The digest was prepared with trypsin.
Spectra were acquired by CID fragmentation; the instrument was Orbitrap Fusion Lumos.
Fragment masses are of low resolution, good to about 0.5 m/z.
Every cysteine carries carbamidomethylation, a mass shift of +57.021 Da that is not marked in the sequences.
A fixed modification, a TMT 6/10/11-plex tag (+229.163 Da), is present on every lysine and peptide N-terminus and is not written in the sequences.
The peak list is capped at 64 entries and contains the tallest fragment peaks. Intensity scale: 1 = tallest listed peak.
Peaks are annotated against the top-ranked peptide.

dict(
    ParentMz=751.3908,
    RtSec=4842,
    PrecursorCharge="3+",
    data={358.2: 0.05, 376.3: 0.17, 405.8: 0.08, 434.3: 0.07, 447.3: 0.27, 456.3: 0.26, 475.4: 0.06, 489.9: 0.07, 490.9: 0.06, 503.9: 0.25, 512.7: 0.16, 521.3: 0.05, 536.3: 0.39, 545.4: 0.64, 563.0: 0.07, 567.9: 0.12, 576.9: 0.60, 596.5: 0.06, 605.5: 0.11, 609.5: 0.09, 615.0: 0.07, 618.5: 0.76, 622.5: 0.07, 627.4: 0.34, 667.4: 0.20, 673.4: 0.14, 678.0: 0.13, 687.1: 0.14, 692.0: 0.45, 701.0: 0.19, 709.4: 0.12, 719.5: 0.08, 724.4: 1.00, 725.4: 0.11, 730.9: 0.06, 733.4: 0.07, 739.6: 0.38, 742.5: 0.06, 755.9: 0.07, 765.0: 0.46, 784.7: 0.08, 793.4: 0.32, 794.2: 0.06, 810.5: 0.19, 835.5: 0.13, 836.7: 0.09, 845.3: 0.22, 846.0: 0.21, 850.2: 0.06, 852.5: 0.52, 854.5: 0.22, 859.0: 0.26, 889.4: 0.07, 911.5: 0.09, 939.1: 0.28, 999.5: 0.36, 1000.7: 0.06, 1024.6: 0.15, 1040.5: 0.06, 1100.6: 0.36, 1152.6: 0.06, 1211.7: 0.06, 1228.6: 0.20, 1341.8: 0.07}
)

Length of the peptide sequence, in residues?
A total of 15 residues.

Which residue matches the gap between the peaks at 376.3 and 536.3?
Peak-to-peak difference 160.0; matches cysteine (C) with carbamidomethylation, residue mass 160.0.

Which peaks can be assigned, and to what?
358.2 [y1-H2O], 376.3 [y1], 405.8 [b5++], 456.3 [b6++], 503.9 [b7-H2O++], 512.7 [b7++], 536.3 [y2], 545.4 [b3], 567.9 [b8-H2O++], 576.9 [b8++], 615.0 [y8++], 618.5 [b9-H2O++], 627.4 [b9++], 667.4 [y3], 673.4 [b4], 692.0 [b10-H2O++], 701.0 [b10++], 724.4 [y4], 725.4 [y4 isotope], 755.9 [b11-H2O++], 765.0 [b11++], 784.7 [b12-H2O++], 793.4 [b12++], 810.5 [b5], 835.5 [y5-NH3], 836.7 [y5-NH3 isotope], 850.2 [b13-H2O++], 852.5 [y5], 854.5 [y12++], 859.0 [b13++], 911.5 [b6], 939.1 [b14++], 999.5 [y6], 1000.7 [y6 isotope], 1024.6 [b7], 1100.6 [y7], 1152.6 [b8], 1211.7 [y8-NH3], 1228.6 [y8], 1341.8 [y9]

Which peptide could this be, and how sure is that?
ISDQHTLQTFQGMCK
Est. probability: 0.99
Alternatives: -

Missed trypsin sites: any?
It has none.

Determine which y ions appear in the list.
y1, y2, y3, y4, y5, y6, y7, y8, y9 and y12.

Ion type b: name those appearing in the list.
b3, b4, b5, b6, b7, b8, b9, b10, b11, b12, b13 and b14.